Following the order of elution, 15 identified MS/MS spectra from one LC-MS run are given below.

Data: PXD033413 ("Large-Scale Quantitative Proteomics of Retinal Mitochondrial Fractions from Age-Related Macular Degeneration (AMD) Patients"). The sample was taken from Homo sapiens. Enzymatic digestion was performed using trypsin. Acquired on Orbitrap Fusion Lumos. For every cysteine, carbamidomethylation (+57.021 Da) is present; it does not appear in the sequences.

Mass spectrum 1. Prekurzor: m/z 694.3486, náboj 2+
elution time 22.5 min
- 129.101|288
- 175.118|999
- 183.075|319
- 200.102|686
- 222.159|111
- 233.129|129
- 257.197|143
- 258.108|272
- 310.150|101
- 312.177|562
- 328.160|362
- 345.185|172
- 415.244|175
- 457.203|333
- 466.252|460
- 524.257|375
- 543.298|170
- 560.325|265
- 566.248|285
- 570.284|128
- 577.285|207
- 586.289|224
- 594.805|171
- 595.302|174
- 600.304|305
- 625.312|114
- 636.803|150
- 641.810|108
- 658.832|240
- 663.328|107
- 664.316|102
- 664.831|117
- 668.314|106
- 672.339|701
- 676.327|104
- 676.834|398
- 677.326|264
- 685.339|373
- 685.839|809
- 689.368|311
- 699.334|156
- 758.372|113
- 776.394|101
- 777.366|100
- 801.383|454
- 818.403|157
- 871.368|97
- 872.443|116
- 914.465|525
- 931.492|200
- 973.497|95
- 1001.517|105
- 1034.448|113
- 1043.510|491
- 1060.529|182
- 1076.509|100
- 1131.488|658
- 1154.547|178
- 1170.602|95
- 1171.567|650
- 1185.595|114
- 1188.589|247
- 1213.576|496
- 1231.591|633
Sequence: AQQELEEQTRR
Estimated confidence: 99%
Alternatives: n/a
Bonds covered: 8 of 10 | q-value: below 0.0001 | Organism: Homo sapiens
Matched peaks:
y(1)+: 175.118
b(2)-NH3+: 183.075
b(2)+: 200.102
internal-QE: 258.108
b(3)-H2O+: 310.150
b(3)+: 328.160
y(5)++: 345.185
y(3)-NH3+: 415.244
b(4)+: 457.203
y(7)++: 466.252
y(4)-NH3+: 543.298
y(4)+: 560.325
b(5)+: 570.284
y(9)-NH3++: 586.289
y(9)++: 594.805
y(9)++ 13C: 595.302
y(10)++: 658.832
y(5)-NH3+: 672.339
precursor-H2O++: 685.339
precursor-NH3++: 685.839
y(5)+: 689.368
b(6)+: 699.334
y(6)-NH3+: 801.383
y(6)+: 818.403
y(7)-NH3+: 914.465
y(7)+: 931.492
y(8)-NH3+: 1043.510
y(8)+: 1060.529
y(9)-H2O+: 1170.602
y(9)-NH3+: 1171.567
y(9)+: 1188.589
b(10)+: 1213.576

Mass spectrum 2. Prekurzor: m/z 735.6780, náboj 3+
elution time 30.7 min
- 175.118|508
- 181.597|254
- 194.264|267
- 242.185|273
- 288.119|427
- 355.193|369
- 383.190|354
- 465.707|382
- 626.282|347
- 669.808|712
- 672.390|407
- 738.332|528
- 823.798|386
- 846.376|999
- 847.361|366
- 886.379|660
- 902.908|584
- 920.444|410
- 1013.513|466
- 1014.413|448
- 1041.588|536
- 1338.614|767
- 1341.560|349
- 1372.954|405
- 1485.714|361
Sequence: EGTLITDHPNIQNHCHYR
Estimated confidence: 90%
Alternatives: n/a
Bonds covered: 8 of 17 | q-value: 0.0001 | Organism: Homo sapiens
Matched peaks:
y(1)+: 175.118
b(3)+: 288.119
b(4)-H2O+: 383.190
y(10)++: 669.808
y(11)++: 738.332
y(13)++: 846.376
y(6)+: 886.379
y(14)++: 902.908
y(7)+: 1014.413
y(10)+: 1338.614

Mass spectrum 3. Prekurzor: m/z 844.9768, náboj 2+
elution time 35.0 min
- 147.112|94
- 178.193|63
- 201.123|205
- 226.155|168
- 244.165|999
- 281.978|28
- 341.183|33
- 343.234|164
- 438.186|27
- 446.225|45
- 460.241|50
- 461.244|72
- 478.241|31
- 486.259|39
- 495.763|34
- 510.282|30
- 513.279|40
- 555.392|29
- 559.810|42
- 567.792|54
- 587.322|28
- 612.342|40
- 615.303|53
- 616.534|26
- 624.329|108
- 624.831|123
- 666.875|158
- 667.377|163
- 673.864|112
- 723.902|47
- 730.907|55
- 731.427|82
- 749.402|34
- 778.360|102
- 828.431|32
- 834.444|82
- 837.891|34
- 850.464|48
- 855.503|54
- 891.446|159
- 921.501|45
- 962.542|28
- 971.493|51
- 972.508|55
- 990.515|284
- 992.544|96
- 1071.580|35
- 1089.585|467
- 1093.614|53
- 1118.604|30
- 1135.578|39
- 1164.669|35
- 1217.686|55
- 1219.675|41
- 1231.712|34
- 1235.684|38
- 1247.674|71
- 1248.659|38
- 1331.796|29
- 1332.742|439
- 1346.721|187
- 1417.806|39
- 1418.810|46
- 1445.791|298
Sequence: DIKPAATHHYLVVPK
Estimated confidence: 99%
Alternatives: n/a
Bonds covered: 11 of 14 | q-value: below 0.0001 | Organism: Homo sapiens
Matched peaks:
y(1)+: 147.112
a(2)+: 201.123
y(2)-H2O+: 226.155
y(2)+: 244.165
internal-PAAT: 341.183
y(3)+: 343.234
internal-HHY: 438.186
internal-PAATH: 478.241
b(9)++: 486.259
internal-HYLV: 513.279
y(5)+: 555.392
b(10)++: 567.792
internal-PAATHH: 615.303
b(11)++: 624.329
b(11)++ 13C: 624.831
y(12)++: 666.875
y(12)++ 13C: 667.377
b(12)++: 673.864
b(8)+: 834.444
y(7)+: 855.503
b(9)+: 971.493
y(9)+: 1093.614
y(10)+: 1164.669
y(11)-H2O+: 1217.686
y(11)+: 1235.684
y(12)+: 1332.742
b(12)+: 1346.721
b(13)+: 1445.791

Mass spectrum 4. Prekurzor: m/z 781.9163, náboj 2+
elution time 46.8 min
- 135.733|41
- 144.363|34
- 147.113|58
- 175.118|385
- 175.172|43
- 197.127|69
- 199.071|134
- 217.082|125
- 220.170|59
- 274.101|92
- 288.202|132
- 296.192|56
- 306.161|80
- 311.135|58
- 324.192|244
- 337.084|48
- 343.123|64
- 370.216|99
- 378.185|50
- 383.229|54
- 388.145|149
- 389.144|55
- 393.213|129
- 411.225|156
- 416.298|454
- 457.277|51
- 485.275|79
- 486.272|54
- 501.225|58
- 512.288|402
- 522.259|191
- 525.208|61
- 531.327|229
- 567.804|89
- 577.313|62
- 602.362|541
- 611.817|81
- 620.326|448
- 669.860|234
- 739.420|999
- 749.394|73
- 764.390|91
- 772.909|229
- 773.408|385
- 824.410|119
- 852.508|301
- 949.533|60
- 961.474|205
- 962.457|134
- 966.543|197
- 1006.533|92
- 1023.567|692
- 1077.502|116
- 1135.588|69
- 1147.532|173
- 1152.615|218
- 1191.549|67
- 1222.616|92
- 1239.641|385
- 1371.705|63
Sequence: (pyro)-QLVSEGNIHADKIR
Estimated confidence: 99%
Alternatives: n/a
Bonds covered: 12 of 13 | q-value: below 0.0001 | Organism: Homo sapiens
Matched peaks:
y(1)+: 175.118
a(2)+: 197.127
internal-SE-H2O: 199.071
internal-SE: 217.082
y(2)+: 288.202
a(3)+: 296.192
b(3)+: 324.192
a(4)+: 383.229
internal-SEGN: 388.145
b(4)-H2O+: 393.213
b(4)+: 411.225
y(3)+: 416.298
y(9)++: 512.288
b(5)-H2O+: 522.259
y(4)+: 531.327
y(10)-H2O++: 567.804
y(5)+: 602.362
y(11)-NH3++: 611.817
y(11)++: 620.326
y(12)++: 669.860
y(6)+: 739.420
precursor-H2O++: 772.909
precursor-NH3++: 773.408
b(8)+: 824.410
y(7)+: 852.508
y(8)-NH3+: 949.533
b(9)+: 961.474
y(8)+: 966.543
y(9)-NH3+: 1006.533
y(9)+: 1023.567
y(10)-NH3+: 1135.588
b(11)+: 1147.532
y(10)+: 1152.615
y(11)-NH3+: 1222.616
y(11)+: 1239.641
b(13)-NH3+: 1371.705

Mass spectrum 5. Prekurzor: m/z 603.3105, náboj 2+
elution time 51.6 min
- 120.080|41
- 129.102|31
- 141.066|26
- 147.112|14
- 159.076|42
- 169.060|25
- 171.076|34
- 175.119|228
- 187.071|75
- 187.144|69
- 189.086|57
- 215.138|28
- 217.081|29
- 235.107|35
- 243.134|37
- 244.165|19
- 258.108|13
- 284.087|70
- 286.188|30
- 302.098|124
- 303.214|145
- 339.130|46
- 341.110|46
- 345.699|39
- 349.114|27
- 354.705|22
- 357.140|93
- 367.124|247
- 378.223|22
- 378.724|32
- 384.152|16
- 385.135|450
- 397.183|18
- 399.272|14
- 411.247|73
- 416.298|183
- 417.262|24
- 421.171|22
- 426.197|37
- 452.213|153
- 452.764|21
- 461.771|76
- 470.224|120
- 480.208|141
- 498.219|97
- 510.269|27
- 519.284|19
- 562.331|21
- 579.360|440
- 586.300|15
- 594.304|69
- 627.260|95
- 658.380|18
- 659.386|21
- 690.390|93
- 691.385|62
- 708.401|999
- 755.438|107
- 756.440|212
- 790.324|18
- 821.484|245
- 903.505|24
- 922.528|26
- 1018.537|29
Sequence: (pyro)-QGDTIEYLKR
Estimated confidence: 99%
Alternatives: n/a
Bonds covered: 8 of 9 | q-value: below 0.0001 | Organism: Homo sapiens
Matched peaks:
a(2)+: 141.066
b(2)+: 169.060
y(1)+: 175.119
internal-TI-CO: 187.144
internal-DT-CO: 189.086
internal-TI: 215.138
internal-DT: 217.081
internal-IE: 243.134
b(3)+: 284.087
y(2)-NH3+: 286.188
y(2)+: 303.214
y(5)-H2O++: 345.699
y(5)++: 354.705
a(4)+: 357.140
b(4)-H2O+: 367.124
b(4)+: 385.135
y(3)-NH3+: 399.272
y(6)++: 411.247
y(3)+: 416.298
y(7)-H2O++: 452.764
y(7)++: 461.771
a(5)+: 470.224
b(5)-H2O+: 480.208
b(5)+: 498.219
y(8)++: 519.284
y(4)-NH3+: 562.331
y(4)+: 579.360
precursor-H2O++: 594.304
b(6)+: 627.260
y(5)-H2O+: 690.390
y(5)+: 708.401
b(7)+: 790.324
y(6)+: 821.484
y(7)+: 922.528

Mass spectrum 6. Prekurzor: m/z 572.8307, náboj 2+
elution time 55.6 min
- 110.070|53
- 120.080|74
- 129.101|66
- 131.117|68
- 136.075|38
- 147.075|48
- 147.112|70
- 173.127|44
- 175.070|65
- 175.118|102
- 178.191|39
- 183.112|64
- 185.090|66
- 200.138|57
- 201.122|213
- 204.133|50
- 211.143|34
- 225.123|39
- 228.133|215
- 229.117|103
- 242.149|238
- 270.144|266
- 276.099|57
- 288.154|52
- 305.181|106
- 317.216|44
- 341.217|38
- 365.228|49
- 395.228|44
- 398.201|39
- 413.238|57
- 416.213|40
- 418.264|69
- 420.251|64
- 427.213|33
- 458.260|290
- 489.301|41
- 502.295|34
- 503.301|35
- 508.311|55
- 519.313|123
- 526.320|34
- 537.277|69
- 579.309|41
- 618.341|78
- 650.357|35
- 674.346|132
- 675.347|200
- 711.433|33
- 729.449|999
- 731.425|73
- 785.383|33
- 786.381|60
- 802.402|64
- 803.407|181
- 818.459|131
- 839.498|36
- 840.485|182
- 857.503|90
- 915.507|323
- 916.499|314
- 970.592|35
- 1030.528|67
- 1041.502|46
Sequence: SSLQPITTLGK
Estimated confidence: 99%
Alternatives: n/a
Bonds covered: 8 of 10 | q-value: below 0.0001 | Organism: Homo sapiens
Matched peaks:
y(1)-H2O+: 129.101
a(2)+: 147.075
y(1)+: 147.112
b(2)+: 175.070
y(2)+: 204.133
b(3)-H2O+: 270.144
b(3)+: 288.154
y(3)+: 317.216
y(7)++: 365.228
b(4)-H2O+: 398.201
internal-PITT: 413.238
b(4)+: 416.213
y(4)+: 418.264
y(8)-H2O++: 420.251
y(5)+: 519.313
internal-PITTL: 526.320
y(7)-H2O+: 711.433
y(7)+: 729.449
y(8)-H2O+: 839.498
y(8)-NH3+: 840.485
y(8)+: 857.503
y(9)+: 970.592
Likely interfering peptide: INLQGDIVDR/2 at m/z 571.81, with y(1)+ 175.118, b(2)+ 228.133, b(3)+ 341.217, y(4)+ 502.295, y(6)+ 674.346, y(7)+ 802.402

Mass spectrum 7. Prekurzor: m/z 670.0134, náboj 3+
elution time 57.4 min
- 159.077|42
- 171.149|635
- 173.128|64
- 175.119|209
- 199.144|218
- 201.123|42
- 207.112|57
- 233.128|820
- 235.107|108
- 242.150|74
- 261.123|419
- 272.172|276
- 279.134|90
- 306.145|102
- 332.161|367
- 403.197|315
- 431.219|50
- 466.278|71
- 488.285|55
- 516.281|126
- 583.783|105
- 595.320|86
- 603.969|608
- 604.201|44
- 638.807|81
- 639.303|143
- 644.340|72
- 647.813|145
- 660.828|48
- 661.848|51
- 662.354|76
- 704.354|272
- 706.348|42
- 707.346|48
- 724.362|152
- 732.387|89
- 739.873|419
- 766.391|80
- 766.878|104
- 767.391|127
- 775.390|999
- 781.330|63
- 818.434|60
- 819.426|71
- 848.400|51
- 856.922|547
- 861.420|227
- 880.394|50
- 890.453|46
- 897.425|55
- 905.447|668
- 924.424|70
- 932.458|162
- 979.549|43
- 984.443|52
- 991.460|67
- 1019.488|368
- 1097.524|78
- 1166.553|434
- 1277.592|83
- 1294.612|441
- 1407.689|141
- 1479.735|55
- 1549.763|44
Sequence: VVPYAAIQFSAHEEYKR
Estimated confidence: 99%
Alternatives: n/a
Bonds covered: 14 of 16 | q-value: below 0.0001 | Organism: Homo sapiens
Matched peaks:
internal-SA: 159.077
a(2)+: 171.149
y(1)+: 175.119
b(2)+: 199.144
internal-YA-CO: 207.112
internal-PY-CO: 233.128
internal-YA: 235.107
internal-IQ: 242.150
internal-PY: 261.123
internal-YAA: 306.145
internal-PYA: 332.161
internal-PYAA: 403.197
y(6)++: 431.219
y(3)+: 466.278
internal-PYAAI: 516.281
y(9)++: 583.783
y(4)+: 595.320
y(15)+++: 603.969
y(10)-H2O++: 638.807
y(10)-NH3++: 639.303
internal-PYAAIQ: 644.340
y(10)++: 647.813
y(11)++: 704.354
y(5)-H2O+: 706.348
y(5)+: 724.362
y(12)++: 739.873
y(13)-H2O++: 766.391
y(13)-NH3++: 766.878
y(13)++: 775.390
y(14)-NH3++: 848.400
y(14)++: 856.922
y(6)+: 861.420
y(15)++: 905.447
y(7)+: 932.458
y(8)+: 1019.488
y(9)+: 1166.553
y(10)-NH3+: 1277.592
y(10)+: 1294.612
y(11)+: 1407.689
y(13)+: 1549.763

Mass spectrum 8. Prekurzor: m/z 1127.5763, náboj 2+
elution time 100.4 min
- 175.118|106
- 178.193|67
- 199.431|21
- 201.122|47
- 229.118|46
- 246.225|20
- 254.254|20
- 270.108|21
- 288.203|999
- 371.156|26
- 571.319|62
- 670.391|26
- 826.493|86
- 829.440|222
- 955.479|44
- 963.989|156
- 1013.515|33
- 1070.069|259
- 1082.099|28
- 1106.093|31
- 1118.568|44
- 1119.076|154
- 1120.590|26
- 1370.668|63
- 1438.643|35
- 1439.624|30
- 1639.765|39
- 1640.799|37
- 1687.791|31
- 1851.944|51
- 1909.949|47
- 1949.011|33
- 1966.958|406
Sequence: DLVPGDTVCLSVGDRVPADLR
Estimated confidence: 99%
Alternatives: n/a
Bonds covered: 10 of 20 | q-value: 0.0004 | Organism: Homo sapiens
Matched peaks:
y(1)+: 175.118
a(2)+: 201.122
b(2)+: 229.118
internal-PGD: 270.108
y(2)+: 288.203
internal-PGDT: 371.156
y(5)+: 571.319
y(6)+: 670.391
y(7)+: 826.493
y(15)++: 829.440
y(18)-NH3++: 955.479
y(18)++: 963.989
y(19)++: 1013.515
y(20)++: 1070.069
precursor-H2O++: 1118.568
precursor-NH3++: 1119.076
b(18)+: 1851.944
y(18)-NH3+: 1909.949
b(19)+: 1966.958

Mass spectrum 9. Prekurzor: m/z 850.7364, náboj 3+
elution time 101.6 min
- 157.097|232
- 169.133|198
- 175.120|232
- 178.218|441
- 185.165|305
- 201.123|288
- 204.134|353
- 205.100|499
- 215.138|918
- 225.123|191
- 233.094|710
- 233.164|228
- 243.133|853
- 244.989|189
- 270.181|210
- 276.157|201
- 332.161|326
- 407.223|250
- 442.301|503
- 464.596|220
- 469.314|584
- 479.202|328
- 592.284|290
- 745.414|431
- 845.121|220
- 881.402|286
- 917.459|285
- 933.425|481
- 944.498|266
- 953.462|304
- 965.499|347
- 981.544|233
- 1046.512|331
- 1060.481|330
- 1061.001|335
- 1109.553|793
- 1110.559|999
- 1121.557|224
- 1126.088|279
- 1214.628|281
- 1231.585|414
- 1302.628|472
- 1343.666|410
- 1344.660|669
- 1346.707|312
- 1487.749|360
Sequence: TMVVSGAAGACGSVAGQIGHFLGCSR
Estimated confidence: 90%
Alternatives: n/a
Bonds covered: 10 of 25 | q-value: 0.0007 | Organism: Homo sapiens
Matched peaks:
y(1)+: 175.120
a(2)+: 205.100
b(2)+: 233.094
b(3)+: 332.161
y(4)+: 479.202
y(5)+: 592.284
y(8)+: 933.425
y(9)+: 1046.512
y(22)++: 1060.481
y(11)+: 1231.585
y(12)+: 1302.628

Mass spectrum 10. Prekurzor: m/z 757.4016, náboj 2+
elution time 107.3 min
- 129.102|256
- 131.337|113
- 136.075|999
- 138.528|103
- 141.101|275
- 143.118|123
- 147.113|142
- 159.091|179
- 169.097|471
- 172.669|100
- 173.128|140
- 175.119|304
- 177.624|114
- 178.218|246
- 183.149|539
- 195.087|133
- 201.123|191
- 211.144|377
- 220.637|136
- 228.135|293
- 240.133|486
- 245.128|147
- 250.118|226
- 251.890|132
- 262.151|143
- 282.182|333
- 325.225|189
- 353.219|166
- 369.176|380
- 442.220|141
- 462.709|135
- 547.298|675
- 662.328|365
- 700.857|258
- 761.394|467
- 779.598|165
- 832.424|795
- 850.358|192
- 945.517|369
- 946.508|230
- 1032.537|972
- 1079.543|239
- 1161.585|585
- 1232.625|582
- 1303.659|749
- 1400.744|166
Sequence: LPAAESLAVDWVSR
Estimated confidence: 99%
Alternatives: n/a
Bonds covered: 12 of 13 | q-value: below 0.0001 | Organism: Homo sapiens
Matched peaks:
internal-PA-CO: 141.101
immonium W: 159.091
internal-PA: 169.097
internal-SL-CO: 173.128
y(1)+: 175.119
a(2)+: 183.149
internal-SL: 201.123
b(2)+: 211.144
internal-PAA: 240.133
y(2)-NH3+: 245.128
y(2)+: 262.151
b(3)+: 282.182
a(4)+: 325.225
b(4)+: 353.219
internal-PAAE: 369.176
y(4)+: 547.298
y(5)+: 662.328
y(13)++: 700.857
y(6)+: 761.394
y(7)+: 832.424
y(8)+: 945.517
y(9)+: 1032.537
y(10)+: 1161.585
y(11)+: 1232.625
y(12)+: 1303.659

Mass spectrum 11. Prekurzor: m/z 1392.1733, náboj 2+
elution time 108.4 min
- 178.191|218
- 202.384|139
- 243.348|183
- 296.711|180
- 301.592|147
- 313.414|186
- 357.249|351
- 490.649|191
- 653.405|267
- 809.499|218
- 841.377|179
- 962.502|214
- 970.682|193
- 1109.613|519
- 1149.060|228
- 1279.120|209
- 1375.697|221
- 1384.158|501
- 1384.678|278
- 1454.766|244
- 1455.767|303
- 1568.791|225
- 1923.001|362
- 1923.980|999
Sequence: LNFNGEGEPEELMVDNWRPAQPLK
Estimated confidence: 90%
Alternatives: n/a
Bonds covered: 6 of 23 | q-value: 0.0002 | Organism: Homo sapiens
Matched peaks:
y(3)+: 357.249
y(6)+: 653.405
y(7)+: 809.499
y(9)+: 1109.613
y(12)+: 1454.766
y(12)+ 13C: 1455.767
y(16)+: 1923.001

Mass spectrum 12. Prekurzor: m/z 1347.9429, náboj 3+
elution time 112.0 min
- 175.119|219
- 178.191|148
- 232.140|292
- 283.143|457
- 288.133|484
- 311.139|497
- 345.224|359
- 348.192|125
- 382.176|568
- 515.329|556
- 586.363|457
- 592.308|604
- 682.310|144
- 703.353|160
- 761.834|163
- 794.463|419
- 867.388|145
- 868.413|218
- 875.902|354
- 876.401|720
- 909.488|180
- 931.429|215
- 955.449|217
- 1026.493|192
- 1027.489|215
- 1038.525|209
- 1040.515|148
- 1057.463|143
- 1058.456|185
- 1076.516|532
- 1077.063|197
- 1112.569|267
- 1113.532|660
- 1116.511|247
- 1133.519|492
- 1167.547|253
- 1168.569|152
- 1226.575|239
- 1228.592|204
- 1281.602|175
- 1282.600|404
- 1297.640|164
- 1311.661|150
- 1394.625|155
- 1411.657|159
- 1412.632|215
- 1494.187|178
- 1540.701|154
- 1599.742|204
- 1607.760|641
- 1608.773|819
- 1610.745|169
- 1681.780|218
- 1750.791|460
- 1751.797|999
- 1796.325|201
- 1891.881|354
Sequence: ASFMGSTFNISLNKEEMEFQPNQEDEEDAHAGIIGR
Estimated confidence: 90%
Alternatives: n/a
Bonds covered: 10 of 35 | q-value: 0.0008 | Organism: Homo sapiens
Matched peaks:
y(1)+: 175.119
y(2)+: 232.140
b(3)-H2O+: 288.133
y(3)+: 345.224
y(5)+: 515.329
y(6)+: 586.363
y(14)-NH3++: 761.834
y(8)+: 794.463
y(16)-NH3++: 867.388
y(16)++: 875.902
y(16)++ 13C: 876.401
y(9)+: 909.488
y(10)+: 1038.525
y(12)+: 1282.600
y(13)-NH3+: 1394.625
b(15)-NH3+: 1610.745
y(16)+: 1750.791

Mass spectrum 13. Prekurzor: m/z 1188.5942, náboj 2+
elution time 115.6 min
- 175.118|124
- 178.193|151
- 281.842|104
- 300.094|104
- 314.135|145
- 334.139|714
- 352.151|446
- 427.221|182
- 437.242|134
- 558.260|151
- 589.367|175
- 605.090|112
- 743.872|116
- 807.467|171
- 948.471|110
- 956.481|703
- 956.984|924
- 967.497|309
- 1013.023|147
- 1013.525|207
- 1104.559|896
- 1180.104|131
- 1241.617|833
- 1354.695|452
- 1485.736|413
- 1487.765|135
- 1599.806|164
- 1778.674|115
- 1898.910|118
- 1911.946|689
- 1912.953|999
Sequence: TSYLPSEIMLHHCFASLLTR
Estimated confidence: 99%
Alternatives: n/a
Bonds covered: 10 of 19 | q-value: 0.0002 | Organism: Homo sapiens
Matched peaks:
y(1)+: 175.118
internal-PSE: 314.135
b(3)-H2O+: 334.139
b(3)+: 352.151
internal-LPSE: 427.221
internal-PSEIM: 558.260
y(5)+: 589.367
y(7)+: 807.467
y(16)++: 956.481
y(16)++ 13C: 956.984
y(8)+: 967.497
y(17)++: 1013.023
y(17)++ 13C: 1013.525
y(9)+: 1104.559
y(10)+: 1241.617
y(11)+: 1354.695
y(12)+: 1485.736
y(16)+: 1911.946
y(16)+ 13C: 1912.953

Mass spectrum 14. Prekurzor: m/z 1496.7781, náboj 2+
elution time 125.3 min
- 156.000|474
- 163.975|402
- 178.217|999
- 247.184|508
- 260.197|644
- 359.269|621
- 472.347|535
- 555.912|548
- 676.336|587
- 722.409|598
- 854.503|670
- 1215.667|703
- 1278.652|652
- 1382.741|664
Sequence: IDGSLVIRPYTPVTSDEDQGYVDLVIK
Estimated confidence: 90%
Alternatives: n/a
Bonds covered: 6 of 26 | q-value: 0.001 | Organism: Homo sapiens
Matched peaks:
y(2)+: 260.197
y(3)+: 359.269
y(4)+: 472.347
b(8)+: 854.503
b(11)+: 1215.667
y(11)+: 1278.652

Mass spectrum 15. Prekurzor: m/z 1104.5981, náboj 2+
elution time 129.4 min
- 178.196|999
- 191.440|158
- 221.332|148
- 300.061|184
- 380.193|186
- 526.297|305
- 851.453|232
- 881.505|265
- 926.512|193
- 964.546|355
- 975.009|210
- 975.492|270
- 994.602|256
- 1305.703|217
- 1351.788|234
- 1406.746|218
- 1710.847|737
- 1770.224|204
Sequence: IQDEENKMLLLEILHEIK
Estimated confidence: 90%
Alternatives: n/a
Bonds covered: 6 of 17 | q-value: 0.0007 | Organism: Homo sapiens
Matched peaks:
internal-LHE: 380.193
y(4)+: 526.297
y(7)+: 881.505
y(15)++: 926.512
b(16)++: 975.009
y(8)+: 994.602
y(11)+: 1351.788